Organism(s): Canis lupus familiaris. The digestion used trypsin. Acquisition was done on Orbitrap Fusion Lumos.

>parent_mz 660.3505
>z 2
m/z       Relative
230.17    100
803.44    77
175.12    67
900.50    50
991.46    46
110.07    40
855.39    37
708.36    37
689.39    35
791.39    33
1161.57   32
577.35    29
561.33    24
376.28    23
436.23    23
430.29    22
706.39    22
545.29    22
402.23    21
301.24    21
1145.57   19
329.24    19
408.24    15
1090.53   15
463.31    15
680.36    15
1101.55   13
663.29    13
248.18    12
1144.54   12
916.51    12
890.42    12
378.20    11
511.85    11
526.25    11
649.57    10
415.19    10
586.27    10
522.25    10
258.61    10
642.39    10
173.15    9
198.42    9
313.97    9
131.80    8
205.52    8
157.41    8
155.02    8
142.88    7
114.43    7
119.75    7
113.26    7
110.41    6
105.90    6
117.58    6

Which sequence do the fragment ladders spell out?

A neutral mass of 1318.686 Da follows from the precursor at m/z 660.3505 with charge 2+.

The y series is read from the C-terminus and starts from water plus a proton (19.018):
y1 175.12: +156.10 = R
y 890.42: +715.30 = an unread stretch
y 991.46: +101.04 = T
MH+ - last y ion: 328.23 = V with the terminal +229.16

For the b series, read from the N-terminus and start from a proton (1.007):
b1 329.24: +328.23 = V with the terminal +229.16
b2 430.29: +101.05 = T
b3 561.33: +131.04 = M
b4 689.39: +128.06 = Q
b5 803.44: +114.05 = N
b6 916.51: +113.07 = L/I
b8 1145.57: +229.06 = a mass that would fit D + N
Step from the final b ion to the whole peptide (MH+ - H2O): 156.11 = R

Putting the steps together: [TMT6plex]-VTMQNL[229.06]R. This is not a full sequence. Read L as L or I.

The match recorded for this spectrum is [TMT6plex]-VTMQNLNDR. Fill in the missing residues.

ND accounts for the 229.06 gap (calc. 229.070).
The whole peptide comes to 1318.687 Da, against 1318.686 measured.

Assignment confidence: 99%
Fragment matches:
230.17 → whole tag
803.44 → b5
175.12 → y1
991.46 → y8
689.39 → b4
561.33 → b3
430.29 → b2
301.24 → a1
1145.57 → b8
329.24 → b1
916.51 → b6
890.42 → y7